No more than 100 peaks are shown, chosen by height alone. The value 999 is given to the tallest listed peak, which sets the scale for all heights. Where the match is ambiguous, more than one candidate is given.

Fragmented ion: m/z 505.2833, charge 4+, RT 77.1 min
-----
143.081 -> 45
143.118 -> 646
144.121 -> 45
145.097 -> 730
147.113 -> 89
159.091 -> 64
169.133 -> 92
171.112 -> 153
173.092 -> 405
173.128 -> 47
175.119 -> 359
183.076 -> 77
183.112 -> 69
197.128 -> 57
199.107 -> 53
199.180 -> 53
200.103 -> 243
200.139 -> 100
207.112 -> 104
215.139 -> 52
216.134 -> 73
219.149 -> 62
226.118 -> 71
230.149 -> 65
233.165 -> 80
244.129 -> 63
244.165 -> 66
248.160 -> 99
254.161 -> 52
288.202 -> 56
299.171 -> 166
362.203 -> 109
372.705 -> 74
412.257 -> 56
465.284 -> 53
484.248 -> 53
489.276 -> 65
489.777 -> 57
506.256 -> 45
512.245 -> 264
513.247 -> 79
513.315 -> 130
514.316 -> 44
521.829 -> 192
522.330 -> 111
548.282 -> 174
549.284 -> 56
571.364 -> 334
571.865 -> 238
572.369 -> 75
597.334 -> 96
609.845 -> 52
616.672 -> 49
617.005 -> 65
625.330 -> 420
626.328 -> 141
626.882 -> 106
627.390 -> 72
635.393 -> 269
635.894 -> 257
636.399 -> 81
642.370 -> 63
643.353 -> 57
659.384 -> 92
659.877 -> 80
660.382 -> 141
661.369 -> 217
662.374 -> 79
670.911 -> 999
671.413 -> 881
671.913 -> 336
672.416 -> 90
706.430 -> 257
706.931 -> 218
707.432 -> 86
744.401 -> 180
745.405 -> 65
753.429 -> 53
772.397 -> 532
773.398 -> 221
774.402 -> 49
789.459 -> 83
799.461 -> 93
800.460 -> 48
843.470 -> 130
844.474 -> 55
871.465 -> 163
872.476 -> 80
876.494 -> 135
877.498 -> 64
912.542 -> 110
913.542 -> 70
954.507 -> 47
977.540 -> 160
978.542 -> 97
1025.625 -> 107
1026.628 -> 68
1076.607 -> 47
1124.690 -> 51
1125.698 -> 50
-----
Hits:
1. AVPREELFVTSKLWNTK (very strong)
PTMs: none | Molecular formula: C93H148N24O26 | Calculated mass: 2017.0997 Da | Mass error: +2.2 ppm | Explained intensity: 33% | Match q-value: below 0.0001 | Residues the ladder does not order: A1-V2, P3-F8
Ions assigned: {"147.113": "y1+", "248.160": "y2+", "362.203": "y3+", "548.282": "y4+", "661.369": "y5+", "789.459": "y6+", "876.494": "y7+", "977.540": "y8+", "489.276": "y8++", "1076.607": "y9+", "616.672": "y15+++", "171.112": "b2+", "230.149": "y2-H2O+", "173.092": "y3-NH3++", "643.353": "y5-H2O+", "143.118": "a2+", "512.245": "int PREE", "625.330": "int PREEL", "772.397": "int PREELF", "159.091": "immonium W", "144.121": "a2+ isotope", "489.777": "y8++ isotope", "513.247": "int PREE isotope", "549.284": "y4+ isotope", "617.005": "y15+++ isotope", "626.328": "int PREEL isotope", "662.374": "y5+ isotope", "773.398": "int PREELF isotope", "774.402": "int PREELF 2nd isotope", "877.498": "y7+ isotope", "978.542": "y8+ isotope"}

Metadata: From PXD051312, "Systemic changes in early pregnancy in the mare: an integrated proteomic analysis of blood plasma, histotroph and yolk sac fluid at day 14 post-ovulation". The sample material stems from Equus caballus. Protein cleavage by trypsin. Method used for fragmentation: HCD.